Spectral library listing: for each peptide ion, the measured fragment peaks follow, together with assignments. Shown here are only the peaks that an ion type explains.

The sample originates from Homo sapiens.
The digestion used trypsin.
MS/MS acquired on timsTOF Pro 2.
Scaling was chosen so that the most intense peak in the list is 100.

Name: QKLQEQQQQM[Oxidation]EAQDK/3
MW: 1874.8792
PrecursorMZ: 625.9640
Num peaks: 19
353.2190 13 b3-NH3
390.1950 12 y3
552.7350 14 y9-NH3++
572.2700 10 y5-H2O
590.2790 21 y5
610.3300 23 b5-NH3
620.2940 33 prec-NH3+++
681.2760 11 y11-NH3++
737.3110 61 y6
738.3730 17 b6-NH3
755.4100 20 b6
848.3570 42 y7-NH3
865.3710 100 y7
883.4740 23 b7
976.4190 41 y8-NH3
993.4290 69 y8
1011.5300 15 b8
1121.4940 15 y9
1619.7240 27 y13
Posterior probability: 99%